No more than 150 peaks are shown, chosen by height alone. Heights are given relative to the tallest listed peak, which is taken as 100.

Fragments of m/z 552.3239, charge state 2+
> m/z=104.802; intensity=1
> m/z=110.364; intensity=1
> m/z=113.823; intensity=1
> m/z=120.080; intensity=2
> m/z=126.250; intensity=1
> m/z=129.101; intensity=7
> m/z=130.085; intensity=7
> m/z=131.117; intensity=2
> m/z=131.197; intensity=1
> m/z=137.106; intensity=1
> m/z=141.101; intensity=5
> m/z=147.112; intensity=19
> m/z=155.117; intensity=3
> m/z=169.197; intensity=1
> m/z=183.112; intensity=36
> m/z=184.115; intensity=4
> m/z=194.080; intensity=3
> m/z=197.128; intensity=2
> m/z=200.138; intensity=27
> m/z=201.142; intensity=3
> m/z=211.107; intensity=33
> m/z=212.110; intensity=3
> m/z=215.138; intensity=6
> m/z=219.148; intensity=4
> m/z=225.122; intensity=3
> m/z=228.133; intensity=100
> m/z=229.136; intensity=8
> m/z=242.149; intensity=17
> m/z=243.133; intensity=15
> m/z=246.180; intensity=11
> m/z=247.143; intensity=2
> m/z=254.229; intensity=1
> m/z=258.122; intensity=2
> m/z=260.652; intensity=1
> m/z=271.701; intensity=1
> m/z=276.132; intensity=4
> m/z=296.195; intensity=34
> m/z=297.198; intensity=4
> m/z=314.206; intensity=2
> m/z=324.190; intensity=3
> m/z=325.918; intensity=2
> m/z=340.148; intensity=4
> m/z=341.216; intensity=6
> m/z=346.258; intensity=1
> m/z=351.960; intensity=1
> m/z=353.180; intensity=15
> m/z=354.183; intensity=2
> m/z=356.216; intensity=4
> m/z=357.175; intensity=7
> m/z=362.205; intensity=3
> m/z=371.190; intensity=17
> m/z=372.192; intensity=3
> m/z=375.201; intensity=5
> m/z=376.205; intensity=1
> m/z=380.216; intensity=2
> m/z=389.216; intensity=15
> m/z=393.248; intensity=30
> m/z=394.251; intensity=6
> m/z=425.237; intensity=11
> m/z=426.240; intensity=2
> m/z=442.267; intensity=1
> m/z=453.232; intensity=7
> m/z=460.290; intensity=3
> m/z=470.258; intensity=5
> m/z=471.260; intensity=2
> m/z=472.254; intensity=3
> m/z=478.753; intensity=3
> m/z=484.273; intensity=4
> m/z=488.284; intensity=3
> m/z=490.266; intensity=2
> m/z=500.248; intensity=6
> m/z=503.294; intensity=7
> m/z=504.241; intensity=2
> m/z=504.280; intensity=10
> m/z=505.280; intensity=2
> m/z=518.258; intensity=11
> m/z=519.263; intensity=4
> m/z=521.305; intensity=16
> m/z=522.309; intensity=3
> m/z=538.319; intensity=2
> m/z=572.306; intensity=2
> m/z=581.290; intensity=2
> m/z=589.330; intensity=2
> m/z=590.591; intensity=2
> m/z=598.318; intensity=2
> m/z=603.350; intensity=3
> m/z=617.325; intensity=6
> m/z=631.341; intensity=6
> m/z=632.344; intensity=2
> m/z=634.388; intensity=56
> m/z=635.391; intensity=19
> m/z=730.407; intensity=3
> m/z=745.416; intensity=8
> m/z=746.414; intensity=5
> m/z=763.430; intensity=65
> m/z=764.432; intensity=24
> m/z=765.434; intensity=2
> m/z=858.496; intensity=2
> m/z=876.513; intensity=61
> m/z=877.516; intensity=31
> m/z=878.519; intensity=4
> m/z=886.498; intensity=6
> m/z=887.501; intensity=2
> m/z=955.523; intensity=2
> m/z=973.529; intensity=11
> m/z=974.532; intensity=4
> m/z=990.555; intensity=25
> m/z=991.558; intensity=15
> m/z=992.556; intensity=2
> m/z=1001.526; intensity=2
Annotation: [(147.112, "y1"), (246.180, "y2"), (393.248, "y3"), (521.305, "y4"), (634.388, "y5"), (763.430, "y6"), (876.513, "y7"), (990.555, "y8"), (228.133, "b2"), (341.216, "b3"), (470.258, "b4"), (129.101, "y1-H2O"), (130.085, "y1-NH3"), (503.294, "y4-H2O"), (504.280, "y4-NH3"), (745.416, "y6-H2O"), (858.496, "y7-H2O"), (973.529, "y8-NH3"), (211.107, "b2-NH3"), (324.190, "b3-NH3"), (453.232, "b4-NH3"), (200.138, "a2"), (215.138, "int. IE-CO"), (219.148, "int. FV-CO"), (225.122, "int. IE-H2O"), (242.149, "int. LQ"), (243.133, "int. IE"), (247.143, "int. FV"), (276.132, "int. QF"), (353.180, "int. ELQ-H2O"), (356.216, "int. IEL"), (357.175, "int. NIE"), (371.190, "int. ELQ"), (375.201, "int. QFV"), (389.216, "int. LQF"), (484.273, "int. IELQ"), (488.284, "int. LQFV"), (518.258, "int. ELQF"), (120.080, "imm. F"), (201.142, "a2 M+1"), (212.110, "b2-NH3 M+1"), (229.136, "b2 M+1"), (354.183, "int. ELQ-H2O M+1"), (372.192, "int. ELQ M+1"), (376.205, "int. QFV M+1"), (394.251, "y3 M+1"), (471.260, "b4 M+1"), (505.280, "y4-NH3 M+1"), (519.263, "int. ELQF M+1"), (522.309, "y4 M+1"), (635.391, "y5 M+1"), (746.414, "y6-H2O M+1"), (764.432, "y6 M+1"), (765.434, "y6 M+2"), (877.516, "y7 M+1"), (878.519, "y7 M+2"), (974.532, "y8-NH3 M+1"), (991.558, "y8 M+1"), (992.556, "y8 M+2")]
ID: LNIELQFVK
ID confidence: near certain, 99%
Modified residues: none
Precursor mass error: -4.9 ppm
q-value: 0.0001
Measured neutral mass: 1102.633 Da

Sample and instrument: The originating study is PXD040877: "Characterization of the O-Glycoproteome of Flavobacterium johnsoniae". Taxon: Flavobacterium johnsoniae UW101. Sample conditions: strain: UW101; material: soluble fraction; extract: SDS-PAGE gel bands, trypsin digest. Proteins were cut into peptides with trypsin. These spectra were measured on Orbitrap Fusion Lumos.